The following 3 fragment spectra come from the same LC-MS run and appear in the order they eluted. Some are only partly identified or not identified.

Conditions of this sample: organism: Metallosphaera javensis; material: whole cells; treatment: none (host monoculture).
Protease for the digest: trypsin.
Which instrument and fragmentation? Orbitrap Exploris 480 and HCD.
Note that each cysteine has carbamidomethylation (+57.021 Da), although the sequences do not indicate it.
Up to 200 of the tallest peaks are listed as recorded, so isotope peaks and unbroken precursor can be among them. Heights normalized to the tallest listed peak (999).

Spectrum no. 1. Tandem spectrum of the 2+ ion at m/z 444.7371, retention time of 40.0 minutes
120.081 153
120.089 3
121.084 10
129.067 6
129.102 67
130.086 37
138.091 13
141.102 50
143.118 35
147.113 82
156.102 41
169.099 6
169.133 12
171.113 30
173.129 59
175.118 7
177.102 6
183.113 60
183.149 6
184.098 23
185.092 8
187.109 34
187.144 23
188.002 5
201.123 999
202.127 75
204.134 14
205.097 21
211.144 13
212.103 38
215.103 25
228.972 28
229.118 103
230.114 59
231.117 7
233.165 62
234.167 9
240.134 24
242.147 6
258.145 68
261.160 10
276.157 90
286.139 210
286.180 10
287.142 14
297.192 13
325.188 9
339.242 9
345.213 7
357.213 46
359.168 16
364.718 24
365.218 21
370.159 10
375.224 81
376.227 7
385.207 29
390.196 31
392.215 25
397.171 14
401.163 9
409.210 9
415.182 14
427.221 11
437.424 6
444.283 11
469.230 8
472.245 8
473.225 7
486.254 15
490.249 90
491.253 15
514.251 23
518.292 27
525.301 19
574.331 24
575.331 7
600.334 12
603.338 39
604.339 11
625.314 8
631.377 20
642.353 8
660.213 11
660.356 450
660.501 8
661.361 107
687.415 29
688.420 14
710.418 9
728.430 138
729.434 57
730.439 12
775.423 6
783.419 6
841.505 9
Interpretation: no confident match

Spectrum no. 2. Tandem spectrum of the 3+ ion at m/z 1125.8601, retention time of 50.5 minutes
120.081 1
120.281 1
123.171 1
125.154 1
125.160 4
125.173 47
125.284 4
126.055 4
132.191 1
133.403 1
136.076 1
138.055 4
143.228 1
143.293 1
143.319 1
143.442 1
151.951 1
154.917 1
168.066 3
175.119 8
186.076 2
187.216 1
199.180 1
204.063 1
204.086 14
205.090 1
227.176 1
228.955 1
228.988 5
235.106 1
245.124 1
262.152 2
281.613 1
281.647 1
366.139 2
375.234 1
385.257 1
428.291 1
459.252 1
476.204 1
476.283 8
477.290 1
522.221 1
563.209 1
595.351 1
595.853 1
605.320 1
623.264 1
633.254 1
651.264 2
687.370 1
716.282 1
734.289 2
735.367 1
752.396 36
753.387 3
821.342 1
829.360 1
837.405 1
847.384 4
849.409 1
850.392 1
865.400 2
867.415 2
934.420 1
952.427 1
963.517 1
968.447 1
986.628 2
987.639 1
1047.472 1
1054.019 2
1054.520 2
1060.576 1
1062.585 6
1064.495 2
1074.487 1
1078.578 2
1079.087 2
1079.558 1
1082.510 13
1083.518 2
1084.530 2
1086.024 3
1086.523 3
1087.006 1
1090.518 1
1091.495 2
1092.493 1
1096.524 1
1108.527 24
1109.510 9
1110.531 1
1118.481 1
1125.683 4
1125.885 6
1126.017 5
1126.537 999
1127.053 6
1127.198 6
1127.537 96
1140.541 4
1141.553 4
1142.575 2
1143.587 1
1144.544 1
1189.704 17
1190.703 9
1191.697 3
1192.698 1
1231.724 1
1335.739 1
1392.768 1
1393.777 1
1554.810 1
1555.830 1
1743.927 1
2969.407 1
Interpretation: unassigned

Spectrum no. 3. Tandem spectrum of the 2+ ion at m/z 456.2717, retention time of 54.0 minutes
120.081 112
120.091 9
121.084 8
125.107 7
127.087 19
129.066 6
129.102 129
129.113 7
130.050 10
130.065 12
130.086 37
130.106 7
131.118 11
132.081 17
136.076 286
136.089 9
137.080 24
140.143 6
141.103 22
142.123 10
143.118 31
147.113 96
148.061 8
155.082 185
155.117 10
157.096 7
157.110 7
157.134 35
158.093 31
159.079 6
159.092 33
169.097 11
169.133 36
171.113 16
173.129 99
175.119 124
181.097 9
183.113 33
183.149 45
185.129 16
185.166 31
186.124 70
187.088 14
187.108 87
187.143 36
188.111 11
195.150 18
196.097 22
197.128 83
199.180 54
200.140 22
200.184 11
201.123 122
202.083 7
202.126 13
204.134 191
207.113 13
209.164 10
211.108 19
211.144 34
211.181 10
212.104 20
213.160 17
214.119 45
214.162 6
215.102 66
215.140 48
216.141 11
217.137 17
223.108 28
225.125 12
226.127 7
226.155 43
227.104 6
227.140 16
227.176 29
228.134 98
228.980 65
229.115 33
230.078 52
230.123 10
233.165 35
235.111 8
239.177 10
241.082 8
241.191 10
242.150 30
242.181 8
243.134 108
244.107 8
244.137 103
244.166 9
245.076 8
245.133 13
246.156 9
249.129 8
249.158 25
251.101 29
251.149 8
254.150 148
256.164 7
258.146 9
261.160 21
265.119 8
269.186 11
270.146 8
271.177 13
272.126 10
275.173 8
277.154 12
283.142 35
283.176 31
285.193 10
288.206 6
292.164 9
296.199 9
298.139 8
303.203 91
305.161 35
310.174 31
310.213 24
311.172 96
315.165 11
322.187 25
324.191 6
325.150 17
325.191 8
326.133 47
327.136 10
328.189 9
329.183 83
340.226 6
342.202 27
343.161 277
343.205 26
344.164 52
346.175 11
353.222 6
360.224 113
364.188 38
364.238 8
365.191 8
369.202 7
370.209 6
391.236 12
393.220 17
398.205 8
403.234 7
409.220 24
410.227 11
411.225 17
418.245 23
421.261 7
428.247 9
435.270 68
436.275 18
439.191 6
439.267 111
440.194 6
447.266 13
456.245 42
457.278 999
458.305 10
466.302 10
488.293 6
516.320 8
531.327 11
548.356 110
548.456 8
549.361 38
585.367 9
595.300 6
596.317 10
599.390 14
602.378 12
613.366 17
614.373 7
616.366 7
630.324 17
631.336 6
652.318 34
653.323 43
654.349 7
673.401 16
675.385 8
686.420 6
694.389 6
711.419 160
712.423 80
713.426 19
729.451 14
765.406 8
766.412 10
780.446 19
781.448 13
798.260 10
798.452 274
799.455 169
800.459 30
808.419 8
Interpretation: none found